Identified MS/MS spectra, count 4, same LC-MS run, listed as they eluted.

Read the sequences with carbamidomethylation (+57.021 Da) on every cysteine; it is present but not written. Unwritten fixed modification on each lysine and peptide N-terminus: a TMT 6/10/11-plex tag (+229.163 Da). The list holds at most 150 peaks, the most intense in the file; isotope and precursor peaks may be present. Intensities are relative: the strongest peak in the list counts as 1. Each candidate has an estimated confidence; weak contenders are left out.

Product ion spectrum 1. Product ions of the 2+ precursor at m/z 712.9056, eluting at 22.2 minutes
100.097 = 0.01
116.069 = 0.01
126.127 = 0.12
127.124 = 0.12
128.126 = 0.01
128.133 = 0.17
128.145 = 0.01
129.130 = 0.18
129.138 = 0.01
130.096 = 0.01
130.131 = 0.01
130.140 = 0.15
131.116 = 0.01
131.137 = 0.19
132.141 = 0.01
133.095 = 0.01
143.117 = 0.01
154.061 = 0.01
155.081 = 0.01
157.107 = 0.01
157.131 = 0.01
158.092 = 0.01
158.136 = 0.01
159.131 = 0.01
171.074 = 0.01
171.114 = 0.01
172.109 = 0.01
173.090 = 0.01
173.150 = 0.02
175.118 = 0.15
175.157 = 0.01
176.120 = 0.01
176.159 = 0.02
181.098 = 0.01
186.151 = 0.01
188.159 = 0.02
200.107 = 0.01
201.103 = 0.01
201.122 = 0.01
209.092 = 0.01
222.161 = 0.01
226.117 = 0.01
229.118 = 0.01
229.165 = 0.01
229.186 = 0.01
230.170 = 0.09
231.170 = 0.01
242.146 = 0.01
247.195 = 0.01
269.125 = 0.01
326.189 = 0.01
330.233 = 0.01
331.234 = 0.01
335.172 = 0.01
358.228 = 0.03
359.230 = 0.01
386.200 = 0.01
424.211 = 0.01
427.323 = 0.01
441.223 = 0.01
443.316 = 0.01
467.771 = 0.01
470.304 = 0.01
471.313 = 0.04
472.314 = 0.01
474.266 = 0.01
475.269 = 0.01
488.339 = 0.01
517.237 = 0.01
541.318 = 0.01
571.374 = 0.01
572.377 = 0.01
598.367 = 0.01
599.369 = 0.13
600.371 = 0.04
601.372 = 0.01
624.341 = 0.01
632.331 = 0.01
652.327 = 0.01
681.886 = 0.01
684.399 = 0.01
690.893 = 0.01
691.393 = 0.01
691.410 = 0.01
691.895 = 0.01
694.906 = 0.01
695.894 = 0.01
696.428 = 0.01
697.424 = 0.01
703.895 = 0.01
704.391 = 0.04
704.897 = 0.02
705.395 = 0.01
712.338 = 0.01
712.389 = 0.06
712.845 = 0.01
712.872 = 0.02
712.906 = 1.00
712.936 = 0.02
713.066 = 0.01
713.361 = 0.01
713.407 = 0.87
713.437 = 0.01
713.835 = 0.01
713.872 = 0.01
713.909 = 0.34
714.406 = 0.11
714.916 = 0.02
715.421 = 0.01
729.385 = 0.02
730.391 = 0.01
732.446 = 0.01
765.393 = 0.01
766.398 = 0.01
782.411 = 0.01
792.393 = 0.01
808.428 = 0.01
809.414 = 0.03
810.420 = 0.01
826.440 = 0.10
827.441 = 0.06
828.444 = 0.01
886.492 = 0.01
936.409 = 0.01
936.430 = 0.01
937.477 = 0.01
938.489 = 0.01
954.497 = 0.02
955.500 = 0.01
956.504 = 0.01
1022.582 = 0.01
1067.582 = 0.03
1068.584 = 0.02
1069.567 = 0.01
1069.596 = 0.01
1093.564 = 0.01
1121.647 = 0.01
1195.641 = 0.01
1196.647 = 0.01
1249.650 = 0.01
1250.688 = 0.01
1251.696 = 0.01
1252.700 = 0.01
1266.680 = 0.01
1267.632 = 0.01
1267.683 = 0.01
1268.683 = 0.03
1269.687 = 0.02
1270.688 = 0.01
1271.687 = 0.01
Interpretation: QLQPPGTAVER
Confidence: 99%
Alternative assignments: none
Explained peaks: {"126.127": "reporter", "127.124": "reporter", "128.126": "reporter", "128.133": "reporter", "129.130": "reporter", "129.138": "reporter", "130.131": "reporter", "130.140": "reporter", "131.137": "reporter", "132.141": "reporter isotope", "143.117": "internal AV-CO", "155.081": "internal PG", "157.107": "y1-H2O", "158.092": "y1-NH3", "171.114": "internal AV", "173.090": "internal TA", "175.118": "y1", "176.120": "y1 isotope", "201.122": "internal VE-CO", "226.117": "internal QP", "229.118": "internal VE", "230.170": "tag ion", "330.233": "a1", "331.234": "a1 isotope", "358.228": "b1", "359.230": "b1 isotope", "386.200": "y3-NH3", "443.316": "a2", "471.313": "b2", "472.314": "b2 isotope", "474.266": "y4", "571.374": "a3", "572.377": "a3 isotope", "599.369": "b3", "600.371": "b3 isotope", "601.372": "b3 2nd isotope", "632.331": "y6", "696.428": "b4", "703.895": "p-H2O(2+)", "704.391": "p-NH3(2+)", "704.897": "p-NH3(2+) isotope", "705.395": "p-NH3(2+) 2nd isotope", "712.906": "p(2+)", "729.385": "y7", "730.391": "y7 isotope", "808.428": "y8-H2O", "809.414": "y8-NH3", "810.420": "y8-NH3 isotope", "826.440": "y8", "827.441": "y8 isotope", "828.444": "y8 2nd isotope", "937.477": "y9-NH3", "954.497": "y9", "955.500": "y9 isotope", "956.504": "y9 2nd isotope", "1022.582": "b8", "1067.582": "y10", "1068.584": "y10 isotope", "1069.596": "y10 2nd isotope", "1121.647": "b9", "1250.688": "b10", "1251.696": "b10 isotope", "1252.700": "b10 2nd isotope"}

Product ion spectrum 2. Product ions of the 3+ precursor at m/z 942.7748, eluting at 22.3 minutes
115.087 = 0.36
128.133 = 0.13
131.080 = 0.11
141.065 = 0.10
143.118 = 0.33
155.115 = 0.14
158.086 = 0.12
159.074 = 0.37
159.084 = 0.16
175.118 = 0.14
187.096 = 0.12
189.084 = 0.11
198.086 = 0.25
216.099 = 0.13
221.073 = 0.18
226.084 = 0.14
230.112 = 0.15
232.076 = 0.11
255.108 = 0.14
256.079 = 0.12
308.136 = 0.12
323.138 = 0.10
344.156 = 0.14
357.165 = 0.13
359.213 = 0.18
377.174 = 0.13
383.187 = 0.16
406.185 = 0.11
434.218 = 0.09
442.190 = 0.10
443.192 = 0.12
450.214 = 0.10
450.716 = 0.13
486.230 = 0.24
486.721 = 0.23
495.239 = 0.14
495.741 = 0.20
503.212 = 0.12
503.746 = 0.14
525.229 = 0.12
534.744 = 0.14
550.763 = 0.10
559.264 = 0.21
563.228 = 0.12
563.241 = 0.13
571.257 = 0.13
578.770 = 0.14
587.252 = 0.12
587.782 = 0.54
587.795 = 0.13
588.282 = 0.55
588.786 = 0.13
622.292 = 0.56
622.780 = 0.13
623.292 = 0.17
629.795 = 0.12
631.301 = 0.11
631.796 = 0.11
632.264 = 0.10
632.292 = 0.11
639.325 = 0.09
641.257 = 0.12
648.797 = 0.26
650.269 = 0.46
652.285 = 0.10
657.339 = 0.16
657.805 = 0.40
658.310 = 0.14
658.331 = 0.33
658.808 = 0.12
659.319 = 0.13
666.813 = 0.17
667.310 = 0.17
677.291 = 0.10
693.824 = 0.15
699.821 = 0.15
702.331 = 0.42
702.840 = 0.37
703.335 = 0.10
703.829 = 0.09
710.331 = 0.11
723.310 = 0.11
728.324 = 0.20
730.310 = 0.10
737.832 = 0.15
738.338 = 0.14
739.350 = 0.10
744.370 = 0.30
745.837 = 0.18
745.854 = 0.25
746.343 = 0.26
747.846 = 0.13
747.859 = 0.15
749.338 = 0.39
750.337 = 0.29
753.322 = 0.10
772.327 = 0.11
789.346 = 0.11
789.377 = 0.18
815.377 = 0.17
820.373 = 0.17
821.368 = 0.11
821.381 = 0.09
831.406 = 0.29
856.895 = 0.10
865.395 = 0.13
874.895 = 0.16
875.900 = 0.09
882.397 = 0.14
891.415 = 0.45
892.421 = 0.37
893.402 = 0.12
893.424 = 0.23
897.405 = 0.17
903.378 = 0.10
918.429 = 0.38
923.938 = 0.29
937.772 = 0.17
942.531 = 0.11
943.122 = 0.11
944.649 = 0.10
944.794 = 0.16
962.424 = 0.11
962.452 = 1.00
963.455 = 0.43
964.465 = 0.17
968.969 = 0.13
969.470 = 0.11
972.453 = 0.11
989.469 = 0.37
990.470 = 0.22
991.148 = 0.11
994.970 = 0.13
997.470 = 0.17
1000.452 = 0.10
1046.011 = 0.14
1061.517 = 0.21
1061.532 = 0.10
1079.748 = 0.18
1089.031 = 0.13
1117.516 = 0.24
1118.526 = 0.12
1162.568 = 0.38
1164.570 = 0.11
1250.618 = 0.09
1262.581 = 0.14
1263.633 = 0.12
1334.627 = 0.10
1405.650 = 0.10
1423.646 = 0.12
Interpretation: EPSNSSSAQGSAASSSTVAAAVSEGSDR
Confidence: 99%
Alternative assignments: none
Explained peaks: {"128.133": "reporter", "175.118": "y1", "198.086": "internal GSA-H2O", "216.099": "internal GSA", "230.112": "internal SAA", "344.156": "internal SAQG", "359.213": "b1", "377.174": "y3", "563.241": "y5", "632.264": "y6-H2O", "639.325": "b4-H2O", "650.269": "y6", "657.339": "b4", "744.370": "b5", "747.859": "y16(2+)", "749.338": "y7", "750.337": "y7 isotope", "820.373": "y8", "821.381": "y8 isotope", "831.406": "b6", "891.415": "y9", "892.421": "y9 isotope", "893.424": "y9 2nd isotope", "918.429": "b7", "962.452": "y10", "963.455": "y10 isotope", "964.465": "y10 2nd isotope", "972.453": "b8-NH3", "989.469": "b8", "990.470": "b8 isotope", "1061.517": "y11", "1117.516": "b9", "1118.526": "b9 isotope", "1162.568": "y12", "1405.650": "y15-H2O", "1423.646": "y15"}

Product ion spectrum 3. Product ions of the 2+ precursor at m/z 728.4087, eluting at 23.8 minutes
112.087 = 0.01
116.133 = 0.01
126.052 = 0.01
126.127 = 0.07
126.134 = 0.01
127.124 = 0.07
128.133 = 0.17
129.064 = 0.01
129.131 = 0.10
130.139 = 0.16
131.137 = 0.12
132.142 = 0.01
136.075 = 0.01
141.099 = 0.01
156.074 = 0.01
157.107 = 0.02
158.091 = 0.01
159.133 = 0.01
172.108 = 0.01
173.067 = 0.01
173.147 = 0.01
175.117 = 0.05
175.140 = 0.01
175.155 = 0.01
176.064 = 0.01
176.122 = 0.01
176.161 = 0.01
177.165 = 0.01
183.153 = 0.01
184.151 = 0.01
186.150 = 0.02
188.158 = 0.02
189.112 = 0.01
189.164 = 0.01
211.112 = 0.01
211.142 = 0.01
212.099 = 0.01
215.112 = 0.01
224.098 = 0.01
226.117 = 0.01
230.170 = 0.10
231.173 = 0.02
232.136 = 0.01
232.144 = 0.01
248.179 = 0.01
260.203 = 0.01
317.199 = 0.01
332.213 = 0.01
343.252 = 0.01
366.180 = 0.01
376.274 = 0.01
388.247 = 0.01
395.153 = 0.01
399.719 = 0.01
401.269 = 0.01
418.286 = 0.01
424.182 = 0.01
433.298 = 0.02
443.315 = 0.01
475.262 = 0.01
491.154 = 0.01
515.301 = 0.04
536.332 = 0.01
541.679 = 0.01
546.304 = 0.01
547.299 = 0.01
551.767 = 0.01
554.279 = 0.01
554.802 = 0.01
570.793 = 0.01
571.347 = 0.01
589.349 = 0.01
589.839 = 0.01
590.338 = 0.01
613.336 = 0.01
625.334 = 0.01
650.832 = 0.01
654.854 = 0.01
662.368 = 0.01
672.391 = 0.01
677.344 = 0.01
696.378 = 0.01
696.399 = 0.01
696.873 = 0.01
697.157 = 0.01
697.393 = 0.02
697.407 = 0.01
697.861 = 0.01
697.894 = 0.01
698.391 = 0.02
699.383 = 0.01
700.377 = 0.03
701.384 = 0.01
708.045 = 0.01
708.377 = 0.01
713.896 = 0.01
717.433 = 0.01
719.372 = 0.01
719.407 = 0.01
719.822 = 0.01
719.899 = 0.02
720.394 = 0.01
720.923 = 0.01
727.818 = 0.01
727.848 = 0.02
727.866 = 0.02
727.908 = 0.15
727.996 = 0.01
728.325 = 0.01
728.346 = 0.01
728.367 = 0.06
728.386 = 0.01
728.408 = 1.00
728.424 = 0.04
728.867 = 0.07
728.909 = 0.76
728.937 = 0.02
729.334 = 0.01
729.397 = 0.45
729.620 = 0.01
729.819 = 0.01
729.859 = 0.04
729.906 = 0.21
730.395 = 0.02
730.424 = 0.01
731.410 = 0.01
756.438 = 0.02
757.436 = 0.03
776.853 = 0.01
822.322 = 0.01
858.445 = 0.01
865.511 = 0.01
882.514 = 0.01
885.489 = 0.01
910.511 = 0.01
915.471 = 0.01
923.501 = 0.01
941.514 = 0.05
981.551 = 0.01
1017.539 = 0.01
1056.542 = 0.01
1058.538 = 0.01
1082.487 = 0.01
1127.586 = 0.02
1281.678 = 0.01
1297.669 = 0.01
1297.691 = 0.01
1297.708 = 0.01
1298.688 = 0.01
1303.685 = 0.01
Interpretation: VADGQPLAGSVGR
Confidence: 99%
Alternative assignments: none
Explained peaks: {"112.087": "immonium R-NH3", "126.127": "reporter", "126.134": "reporter", "127.124": "reporter", "128.133": "reporter", "129.131": "reporter", "130.139": "reporter", "131.137": "reporter", "132.142": "reporter isotope", "157.107": "y1-H2O", "158.091": "y1-NH3", "175.117": "y1", "215.112": "y2-NH3", "230.170": "tag ion", "231.173": "tag ion isotope", "232.144": "y2", "475.262": "y5", "515.301": "b3", "546.304": "y6", "672.391": "a5", "700.377": "b5", "701.384": "b5 isotope", "719.407": "p-H2O(2+)", "719.899": "p-NH3(2+)", "728.408": "p(2+)", "728.909": "p(2+) isotope", "756.438": "y8", "910.511": "b7", "923.501": "y10-H2O", "941.514": "y10", "981.551": "b8", "1056.542": "y11", "1127.586": "y12", "1281.678": "b12"}

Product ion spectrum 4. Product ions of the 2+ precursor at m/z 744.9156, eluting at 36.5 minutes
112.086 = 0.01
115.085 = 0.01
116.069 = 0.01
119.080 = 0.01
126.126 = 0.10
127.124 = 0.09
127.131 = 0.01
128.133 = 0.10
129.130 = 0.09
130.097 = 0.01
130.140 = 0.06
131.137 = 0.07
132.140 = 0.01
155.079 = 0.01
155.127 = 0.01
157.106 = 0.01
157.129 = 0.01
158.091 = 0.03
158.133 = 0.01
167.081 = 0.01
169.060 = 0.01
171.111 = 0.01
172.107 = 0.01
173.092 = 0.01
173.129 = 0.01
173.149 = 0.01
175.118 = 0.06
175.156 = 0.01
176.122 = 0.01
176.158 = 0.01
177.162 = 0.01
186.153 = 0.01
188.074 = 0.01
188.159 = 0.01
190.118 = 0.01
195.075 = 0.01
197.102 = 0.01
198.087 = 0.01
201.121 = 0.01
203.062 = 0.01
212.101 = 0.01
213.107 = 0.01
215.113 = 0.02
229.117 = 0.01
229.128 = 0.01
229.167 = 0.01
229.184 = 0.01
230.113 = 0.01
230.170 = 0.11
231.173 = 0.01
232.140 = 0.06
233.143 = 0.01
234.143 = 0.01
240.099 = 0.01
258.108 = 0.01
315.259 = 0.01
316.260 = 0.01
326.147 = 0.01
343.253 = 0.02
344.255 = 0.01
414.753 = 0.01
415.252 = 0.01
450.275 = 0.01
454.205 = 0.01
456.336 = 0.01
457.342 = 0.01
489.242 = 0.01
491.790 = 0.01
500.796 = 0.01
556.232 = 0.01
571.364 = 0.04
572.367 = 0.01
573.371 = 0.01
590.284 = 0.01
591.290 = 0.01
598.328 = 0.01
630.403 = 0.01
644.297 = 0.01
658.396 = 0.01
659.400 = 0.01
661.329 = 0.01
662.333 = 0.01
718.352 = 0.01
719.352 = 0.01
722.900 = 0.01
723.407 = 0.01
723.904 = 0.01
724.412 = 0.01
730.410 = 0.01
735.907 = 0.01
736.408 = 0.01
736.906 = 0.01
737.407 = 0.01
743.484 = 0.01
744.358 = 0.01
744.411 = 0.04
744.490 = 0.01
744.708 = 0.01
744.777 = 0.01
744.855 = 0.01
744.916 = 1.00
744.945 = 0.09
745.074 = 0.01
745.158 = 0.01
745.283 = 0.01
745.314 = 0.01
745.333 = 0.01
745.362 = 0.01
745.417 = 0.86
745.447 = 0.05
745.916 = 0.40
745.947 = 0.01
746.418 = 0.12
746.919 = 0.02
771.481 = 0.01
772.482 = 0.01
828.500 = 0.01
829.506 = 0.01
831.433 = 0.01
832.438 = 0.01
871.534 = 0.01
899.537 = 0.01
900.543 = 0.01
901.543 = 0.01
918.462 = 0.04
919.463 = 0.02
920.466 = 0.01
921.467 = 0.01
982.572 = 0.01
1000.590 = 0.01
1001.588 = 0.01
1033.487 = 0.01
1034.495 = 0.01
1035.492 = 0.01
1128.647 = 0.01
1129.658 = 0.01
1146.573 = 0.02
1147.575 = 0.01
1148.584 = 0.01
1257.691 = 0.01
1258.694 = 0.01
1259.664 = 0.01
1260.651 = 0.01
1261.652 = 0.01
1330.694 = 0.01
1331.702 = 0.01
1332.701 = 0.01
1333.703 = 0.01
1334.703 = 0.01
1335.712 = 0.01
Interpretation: LLDSLGATQEGR
Confidence: 99%
Alternative assignments: none
Explained peaks: {"112.086": "immonium R-NH3", "126.126": "reporter", "127.124": "reporter", "127.131": "reporter", "128.133": "reporter", "129.130": "reporter", "130.140": "reporter", "131.137": "reporter", "132.140": "reporter isotope", "157.106": "y1-H2O", "158.091": "y1-NH3", "171.111": "internal LG", "173.092": "internal AT", "173.129": "internal SL-CO", "175.118": "y1", "176.122": "y1 isotope", "201.121": "internal SL", "212.101": "internal TQ-H2O", "215.113": "y2-NH3", "229.117": "internal LD", "230.113": "internal TQ", "230.170": "tag ion", "231.173": "tag ion isotope", "232.140": "y2", "233.143": "y2 isotope", "234.143": "y2 2nd isotope", "240.099": "internal QE-H2O", "258.108": "internal QE", "315.259": "a1", "316.260": "a1 isotope", "343.253": "b1", "344.255": "b1 isotope", "456.336": "b2", "457.342": "b2 isotope", "489.242": "y4", "571.364": "b3", "572.367": "b3 isotope", "573.371": "b3 2nd isotope", "590.284": "y5", "591.290": "y5 isotope", "630.403": "a4", "644.297": "y6-NH3", "658.396": "b4", "659.400": "b4 isotope", "661.329": "y6", "662.333": "y6 isotope", "718.352": "y7", "719.352": "y7 isotope", "735.907": "p-H2O(2+)", "736.408": "p-H2O(2+) isotope", "736.906": "p-H2O(2+) 2nd isotope", "737.407": "p-H2O(2+) 3rd isotope", "743.484": "a5", "744.490": "a5 isotope", "744.916": "p(2+)", "771.481": "b5", "772.482": "b5 isotope", "828.500": "b6", "829.506": "b6 isotope", "831.433": "y8", "832.438": "y8 isotope", "899.537": "b7", "900.543": "b7 isotope", "901.543": "b7 2nd isotope", "918.462": "y9", "919.463": "y9 isotope", "920.466": "y9 2nd isotope", "921.467": "y9 3rd isotope", "982.572": "b8-H2O", "1000.590": "b8", "1001.588": "b8 isotope", "1033.487": "y10", "1034.495": "y10 isotope", "1035.492": "y10 2nd isotope", "1128.647": "b9", "1129.658": "b9 isotope", "1146.573": "y11", "1147.575": "y11 isotope", "1148.584": "y11 2nd isotope", "1257.691": "b10", "1258.694": "b10 isotope"}

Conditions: The study profiles the proteins of extracellular vesicles isolated from the culture medium of the microalga Haematococcus pluvialis at three growth stages (green vegetative motile, green nonmotile, red nonmotile cyst), grown under high light and sodium acetate stress. Two biological replicates per stage were TMT-labelled, pooled, and fractionated by HPLC before LC-MS/MS. EVs isolated from culture medium; proteins extracted with an exosome protein kit, reduced with DTT, alkylated with iodoacetamide, trypsin digested, C18 desalted, TMT labelled, HPLC fractionated, LC-MS/MS, MaxQuant. Recorded for this sample: organism: Haematococcus pluvialis; material: extracellular vesicles from culture medium; treatment: high light (350 µmol/m2/s) and sodium acetate (45 mM) stress; extract: exosome protein extraction kit, tryptic peptides; method: TMT labelling, HPLC fractionation, LC-MS/MS. Proteolytic enzyme: trypsin.